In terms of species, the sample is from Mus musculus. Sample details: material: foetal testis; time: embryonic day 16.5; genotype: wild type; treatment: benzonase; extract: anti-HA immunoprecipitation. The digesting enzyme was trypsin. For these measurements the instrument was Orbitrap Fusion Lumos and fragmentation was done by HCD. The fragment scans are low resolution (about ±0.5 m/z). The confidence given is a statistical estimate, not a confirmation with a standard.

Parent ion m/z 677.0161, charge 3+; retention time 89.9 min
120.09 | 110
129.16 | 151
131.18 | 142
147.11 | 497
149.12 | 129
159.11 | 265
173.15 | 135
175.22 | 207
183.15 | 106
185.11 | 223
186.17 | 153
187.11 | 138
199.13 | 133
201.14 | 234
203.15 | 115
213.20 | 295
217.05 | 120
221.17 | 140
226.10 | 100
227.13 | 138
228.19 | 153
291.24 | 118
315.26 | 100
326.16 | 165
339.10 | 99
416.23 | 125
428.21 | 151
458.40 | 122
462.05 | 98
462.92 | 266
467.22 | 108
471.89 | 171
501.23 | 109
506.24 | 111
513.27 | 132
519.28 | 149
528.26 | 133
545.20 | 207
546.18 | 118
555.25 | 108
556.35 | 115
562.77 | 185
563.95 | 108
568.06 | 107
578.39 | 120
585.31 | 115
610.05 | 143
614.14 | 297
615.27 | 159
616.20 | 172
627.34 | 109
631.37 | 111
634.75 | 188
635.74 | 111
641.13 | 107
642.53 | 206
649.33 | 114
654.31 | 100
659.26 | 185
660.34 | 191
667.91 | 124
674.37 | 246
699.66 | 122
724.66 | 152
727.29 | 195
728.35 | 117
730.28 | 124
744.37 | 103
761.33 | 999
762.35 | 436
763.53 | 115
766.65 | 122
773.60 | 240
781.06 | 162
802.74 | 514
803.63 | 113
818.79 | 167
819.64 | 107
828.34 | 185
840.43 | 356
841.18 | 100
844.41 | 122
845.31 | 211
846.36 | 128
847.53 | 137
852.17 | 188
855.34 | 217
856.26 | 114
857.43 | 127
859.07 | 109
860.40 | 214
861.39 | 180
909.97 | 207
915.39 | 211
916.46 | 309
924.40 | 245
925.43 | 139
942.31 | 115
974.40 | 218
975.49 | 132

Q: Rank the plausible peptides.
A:
* LPQQM[+15.9949]LQSLNVSEELQR: 0.99

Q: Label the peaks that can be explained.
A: 416.23 y3 +LQR | 545.20 y4 +E | 761.33 y6 +SE | 860.40 y7 +V | 974.40 y8 +N | 909.97 y15 2+ | 339.10 b3 +LPQ | 467.22 b4 +Q | 614.14 b5 +M[+15.9949] | 727.29 b6 +L | 855.34 b7 +Q | 942.31 b8 +S | 471.89 b8 2+ | 585.31 b10 2+ +LN | 634.75 b11 2+ +V | 528.26 b9 2+ or y4-NH3 | 615.27 b5 M+1 | 728.35 b6 M+1 | 762.35 y6 M+1 | 856.26 b7 M+1 | 975.49 y8 M+1

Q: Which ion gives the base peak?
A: m/z 761.33 = y6; the last 6 residues (SEELQR), charge 1+.